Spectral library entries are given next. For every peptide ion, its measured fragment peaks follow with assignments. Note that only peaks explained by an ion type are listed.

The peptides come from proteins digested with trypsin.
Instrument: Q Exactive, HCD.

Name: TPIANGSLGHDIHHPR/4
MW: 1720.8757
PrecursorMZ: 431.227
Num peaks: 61
110.0716 87 immonium H
157.1335 16 int IA-CO
167.0927 7 int GH-CO
171.1129 33 a2
172.0718 5 int NG
175.1190 27 y1
181.0970 4 b2-H2O
183.1494 54 int PI-CO
185.1286 9 int IA
186.0875 7 int AN
195.0876 19 int GH
199.1079 18 b2
205.1193 20 y3(2+)
211.1440 17 int PI
243.1089 4 int ANG
251.1505 6 int IH
253.0931 10 int HD
255.1446 8 y2-NH3
272.1716 100 y2
273.6475 10 y4(2+)
282.1803 9 int PIA
294.1812 4 b3-H2O
304.4915 7 y7(3+)
310.1147 18 int GHD
312.1925 9 b3
323.4998 7 y8(3+)
330.1887 11 y5(2+)
361.1921 4 y9(3+)
366.1780 6 int HDI
383.2311 7 b4
387.7003 7 y6(2+)
388.2068 5 int IHH
392.2062 3 y3-NH3
405.9641 6 y15(4+)
406.2144 6 y15(4+)+i
409.2307 58 y3
423.1977 10 int LGHD
453.2437 5 int PIANG
456.2351 32 y7(2+)
484.7447 57 y8(2+)
497.2698 4 b5
523.2552 4 b11-H2O(2+)
532.2652 7 b11(2+)
536.2840 5 b6-H2O
540.2780 4 int PIANGS
541.2859 29 y9(2+)
546.2897 36 y4
554.2932 5 b6
584.8000 9 y10(2+)
604.3077 6 y11-H2O(2+)
613.3135 22 y11(2+)
623.3156 7 b7-H2O
659.3746 30 y5
661.8232 11 y12-NH3(2+)
670.3351 20 y12(2+)
696.8448 6 y13-H2O(2+)
697.3373 13 y13-NH3(2+)
705.8532 26 y13(2+)
774.4017 41 y6
911.4651 8 y7
968.4781 14 y8
Confidence: firm

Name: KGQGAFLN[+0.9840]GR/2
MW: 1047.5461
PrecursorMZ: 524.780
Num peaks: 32
101.1072 7 a1
112.0867 4 immonium R-NH3
120.0807 12 immonium F
129.0658 3 int GA
158.0927 4 y1-NH3
168.1130 4 b2-H2O
169.0975 3 b2-NH3
175.1188 15 y1
186.0880 4 int GQ
186.1233 8 b2
232.1405 100 y2
296.1718 6 b3-H2O
297.1561 7 b3-NH3
314.1810 7 b3
329.1552 4 y3-H2O
330.1401 6 y3-NH3
347.1669 27 y3
425.2143 5 b5-NH3
442.2430 4 b5
460.2504 9 y4
515.7711 8 precursor-H2O(2+)
516.2689 18 precursor-NH3(2+)
589.3097 4 b6
607.3180 12 y5
678.3527 8 y6
702.3871 5 b7
735.3805 36 y7
817.4127 16 b8
846.4025 8 y8-NH3
863.4323 13 y8
903.4319 7 y9-NH3
920.4587 66 y9
Confidence: firm

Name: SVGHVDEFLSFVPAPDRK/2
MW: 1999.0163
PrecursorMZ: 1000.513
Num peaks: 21
110.0710 14 immonium H
303.2147 14 y2
353.1951 33 a4
381.1875 50 b4
480.2563 41 b5
515.2922 31 y4
595.2818 22 b6
683.3837 100 y6
724.3227 16 b7
782.4542 30 y7
871.3804 17 b8
907.4660 22 y16(2+)
929.5181 26 y8
1016.5464 36 y9
1129.6237 23 y10
1200.5598 16 b11-H2O
1276.6860 29 y11
1317.6329 19 b12
1405.7494 25 y12
1520.7672 74 y13
1619.8223 33 y14
Confidence: firm

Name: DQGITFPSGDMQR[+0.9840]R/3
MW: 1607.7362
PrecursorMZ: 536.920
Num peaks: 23
101.0717 13 immonium Q
120.0810 100 immonium F
175.1186 52 y1
216.0985 13 a2
227.0666 17 b2-NH3
244.0927 53 b2
254.1505 29 int GIT-H2O
272.1616 24 int GIT
284.0887 16 b3-NH3
301.1154 36 b3
460.2644 20 y3
465.7089 15 y8-NH3(2+)
474.2211 29 y8(2+)
574.2765 13 y4-NH3
591.3038 34 y4
662.3130 13 b6
706.3298 11 y5
746.3242 20 y6-NH3
763.3551 42 y6
833.3538 19 y7-NH3
929.4217 19 y8-H2O
930.4132 30 y8-NH3
947.4355 24 y8
Confidence: good
Alternatives: DQGITFPSGDMQRR[+0.9840] - speculative

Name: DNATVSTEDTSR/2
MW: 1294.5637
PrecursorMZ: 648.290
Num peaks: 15
175.1206 7 y1
202.0817 6 a2
212.0664 5 b2-H2O
213.0515 5 b2-NH3
230.0771 52 b2
301.1131 20 b3
363.1980 14 y3
384.1512 23 b4-H2O
402.1607 6 b4
478.2255 6 y4
607.2629 7 y5
708.3155 13 y6
795.3472 100 y7
894.4140 45 y8
995.4661 41 y9
Confidence: firm